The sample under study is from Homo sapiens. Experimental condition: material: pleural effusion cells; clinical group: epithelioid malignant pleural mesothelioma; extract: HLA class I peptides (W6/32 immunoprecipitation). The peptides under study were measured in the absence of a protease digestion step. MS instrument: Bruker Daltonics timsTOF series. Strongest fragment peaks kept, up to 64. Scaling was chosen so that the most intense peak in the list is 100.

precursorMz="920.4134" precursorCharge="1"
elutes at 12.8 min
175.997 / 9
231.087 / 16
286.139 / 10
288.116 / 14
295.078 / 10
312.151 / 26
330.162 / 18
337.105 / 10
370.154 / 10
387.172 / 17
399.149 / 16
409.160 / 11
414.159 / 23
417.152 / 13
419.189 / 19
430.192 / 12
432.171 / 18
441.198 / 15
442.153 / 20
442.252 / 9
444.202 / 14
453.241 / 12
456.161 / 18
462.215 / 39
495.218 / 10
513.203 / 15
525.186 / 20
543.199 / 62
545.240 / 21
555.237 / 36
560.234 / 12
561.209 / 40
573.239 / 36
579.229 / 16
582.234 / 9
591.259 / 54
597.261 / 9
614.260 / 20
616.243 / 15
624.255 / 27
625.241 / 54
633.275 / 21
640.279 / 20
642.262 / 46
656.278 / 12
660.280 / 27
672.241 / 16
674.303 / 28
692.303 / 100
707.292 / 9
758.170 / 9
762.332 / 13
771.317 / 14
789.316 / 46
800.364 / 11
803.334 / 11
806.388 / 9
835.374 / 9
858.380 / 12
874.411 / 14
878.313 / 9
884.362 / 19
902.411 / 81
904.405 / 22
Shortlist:
#1 VETEGGSEL | 0.80
#2 EVTENTEV | 0.10
#3 VETAGDSEL | 0.05
Interpreted peaks for the leading candidate: 692.30 is y7 | 902.41 is precursor-H2O | 591.26 is y6 | 642.26 is b7-H2O | 789.32 is b8 | 462.22 is y5 | 573.24 is b6 | 555.24 is b6-H2O | 674.30 is y7-H2O | 660.28 is b7 | 330.16 is b3 | 441.20 is b4-H2O | 288.12 is internal TEG | 771.32 is b8-H2O | 444.20 is y5-H2O | 417.15 is internal ETEG | 803.33 is y8-H2O